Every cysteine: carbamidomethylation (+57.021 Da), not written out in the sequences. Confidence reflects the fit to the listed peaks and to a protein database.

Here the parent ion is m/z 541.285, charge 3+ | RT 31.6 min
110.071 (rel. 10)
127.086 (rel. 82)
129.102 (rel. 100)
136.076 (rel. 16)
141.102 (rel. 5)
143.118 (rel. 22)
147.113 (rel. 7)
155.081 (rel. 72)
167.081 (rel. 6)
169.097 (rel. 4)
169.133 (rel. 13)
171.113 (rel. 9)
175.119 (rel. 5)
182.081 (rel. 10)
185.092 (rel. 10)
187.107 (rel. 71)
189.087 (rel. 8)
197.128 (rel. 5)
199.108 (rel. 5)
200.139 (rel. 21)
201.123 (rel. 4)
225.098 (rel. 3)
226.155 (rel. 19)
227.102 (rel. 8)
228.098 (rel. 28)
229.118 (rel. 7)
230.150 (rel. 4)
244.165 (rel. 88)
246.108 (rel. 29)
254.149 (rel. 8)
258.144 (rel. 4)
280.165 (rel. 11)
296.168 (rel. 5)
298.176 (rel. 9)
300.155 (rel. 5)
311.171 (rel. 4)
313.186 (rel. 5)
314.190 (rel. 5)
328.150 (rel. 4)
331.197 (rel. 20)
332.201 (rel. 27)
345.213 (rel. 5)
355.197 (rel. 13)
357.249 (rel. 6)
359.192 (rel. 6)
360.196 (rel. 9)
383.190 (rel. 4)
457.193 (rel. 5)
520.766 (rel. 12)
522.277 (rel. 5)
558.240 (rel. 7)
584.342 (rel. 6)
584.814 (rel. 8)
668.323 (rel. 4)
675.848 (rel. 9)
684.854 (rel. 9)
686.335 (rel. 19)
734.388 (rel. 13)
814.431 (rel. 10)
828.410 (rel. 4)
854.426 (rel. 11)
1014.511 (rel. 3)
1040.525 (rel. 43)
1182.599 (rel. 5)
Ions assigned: y(2) +PA 187.107 | y(3) +A 258.144 | y(4) +P 355.197 | y(6) +TK 584.342 | y(8) +TE 814.431 | y(10) +PE 1040.525 | y(10)^2 520.766 | y(11)^2 +K 584.814 | y(13)^2 +EA 684.854 | y(14)^2 +V 734.388 | y(15)^3 +P 522.277 | b(2) +GP 155.081 | b(3) +V 254.149 | b(4) +E 383.190 | y(2)-H2O 169.097 | y(13)-H2O^2 675.848 | a(2) 127.086 | a(3) 226.155 | int VEA 300.155 | int PET 328.150 | int ETK 359.192 | int PETE 457.193 | int PETET 558.240 | int PETETK 686.335
Best match: GPVEAKPETETKPAPA (firm, 99%)
Mods: none
Elemental formula: C71H116N18O25
Calculated mass: 1620.8359 Da
Share of listed intensity explained: 44%
Bond coverage: 11 of 15
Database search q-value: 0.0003
Protein match: Neural cell adhesion molecule 1 (NCAM1, P31836)
Position in protein: 819-834
Species: Bos taurus
Precursor neutral mass: 1620.833 Da

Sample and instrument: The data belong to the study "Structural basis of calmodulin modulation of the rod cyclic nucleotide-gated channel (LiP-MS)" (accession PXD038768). The sample is from Bos taurus. Rod outer segments in LiP buffer, calmodulin titration, 5 min proteinase K or water, boiled, deoxycholate, TCEP/iodoacetamide, trypsin/Lys-C, C18 cleanup; Easy-nLC 1200 C18 120 min gradient, Orbitrap Exploris 480, 41-window DIA; pooled DDA for library. Recorded for this sample: material: rod outer segment membranes. Proteins were cut into peptides with trypsin. Fragment spectra were generated by HCD and measured on Orbitrap Exploris 480.